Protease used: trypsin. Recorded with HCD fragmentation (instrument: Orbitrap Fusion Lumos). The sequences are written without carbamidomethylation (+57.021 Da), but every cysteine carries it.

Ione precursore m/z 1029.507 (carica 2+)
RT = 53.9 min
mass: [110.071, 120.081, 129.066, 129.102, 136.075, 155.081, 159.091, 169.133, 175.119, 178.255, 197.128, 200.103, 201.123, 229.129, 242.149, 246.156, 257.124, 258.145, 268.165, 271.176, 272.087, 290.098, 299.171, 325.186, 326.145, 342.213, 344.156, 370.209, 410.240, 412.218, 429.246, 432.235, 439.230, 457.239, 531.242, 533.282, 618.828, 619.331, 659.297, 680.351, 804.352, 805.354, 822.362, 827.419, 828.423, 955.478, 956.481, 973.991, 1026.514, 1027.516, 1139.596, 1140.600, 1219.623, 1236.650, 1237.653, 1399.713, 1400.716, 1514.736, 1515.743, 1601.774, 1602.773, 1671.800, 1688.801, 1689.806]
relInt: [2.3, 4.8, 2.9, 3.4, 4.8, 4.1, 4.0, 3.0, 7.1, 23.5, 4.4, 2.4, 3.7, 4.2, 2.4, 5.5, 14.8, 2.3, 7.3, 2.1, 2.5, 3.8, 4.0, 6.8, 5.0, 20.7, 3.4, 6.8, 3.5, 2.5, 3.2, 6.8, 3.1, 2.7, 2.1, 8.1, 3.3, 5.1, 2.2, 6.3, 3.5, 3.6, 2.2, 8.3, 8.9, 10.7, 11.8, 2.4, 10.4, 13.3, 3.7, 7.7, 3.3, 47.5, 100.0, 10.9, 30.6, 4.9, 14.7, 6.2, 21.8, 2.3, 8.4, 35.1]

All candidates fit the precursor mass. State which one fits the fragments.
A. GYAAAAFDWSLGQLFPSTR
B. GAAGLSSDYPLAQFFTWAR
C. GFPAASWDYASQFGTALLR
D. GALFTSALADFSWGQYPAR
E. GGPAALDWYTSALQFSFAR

Final answer: B, GAAGLSSDYPLAQFFTWAR. Tally of matched b and y ions: 1 for A, 22 for B, 1 for C, 4 for D and 2 for E.

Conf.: 0.99
Peak assignments:
y1 175.12
y2 246.16
y3 432.24
y4 533.28
y5 680.35
y6 827.42
y7 955.48
y8 1026.51
y9 1139.60
y10 1236.65
y10++ 618.83
y11 1399.71
y12 1514.74
y13 1601.77
y14 1688.80
b2 129.07
b3 200.10
b4 257.12
b5 370.21
b6 457.24
b8 659.30
b9 822.36
y2-NH3 229.13
y10-NH3 1219.62
y17-H2O++ 956.48
b6-H2O 439.23
b9-H2O 804.35
a5 342.21
a6 429.25
internal-AGL 242.15
internal-GLS 258.15
internal-SSD-H2O 272.09
internal-SSD 290.10
internal-PLAQ 410.24
immonium F 120.08
immonium Y 136.08
immonium W 159.09
b9-H2O M+1 805.35
y6 M+1 828.42
y8 M+1 1027.52